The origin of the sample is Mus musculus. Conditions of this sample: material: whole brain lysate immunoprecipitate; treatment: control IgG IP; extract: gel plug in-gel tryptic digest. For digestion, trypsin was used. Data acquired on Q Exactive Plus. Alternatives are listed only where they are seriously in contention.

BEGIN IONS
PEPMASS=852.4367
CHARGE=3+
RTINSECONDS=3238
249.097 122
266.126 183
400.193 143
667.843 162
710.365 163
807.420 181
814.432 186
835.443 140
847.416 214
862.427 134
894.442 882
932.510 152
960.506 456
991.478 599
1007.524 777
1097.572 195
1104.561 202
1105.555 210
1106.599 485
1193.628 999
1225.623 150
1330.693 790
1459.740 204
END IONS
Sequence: DQRPVNHLHQHSVLSQQTQFR (confidence 99%)
Modified residues: none | Formula: C109H171N39O33 | Monoisotopic mass: 2554.2901 Da | Precursor mass error: -0.7 ppm | Backbone bonds with an ion: 11 of 20 | From protein: Rho GTPase-activating protein 21 (Arhgap21, Q6DFV3) | Residues: 642-662 | Protein's organism: Mus musculus | Order taken from the database: D1-R3, P4-N6, Q16-R21
Assigned peaks: 266.13: internal HQ | 400.19: b3 | 710.37: b6 | 807.42: y6 | 847.42: b7 | 894.44: y7 | 932.51: a8 | 960.51: b8 | 1007.52: y8 | 1097.57: b9 | 1106.60: y9 | 1193.63: y10 | 1225.62: b10 | 1330.69: y11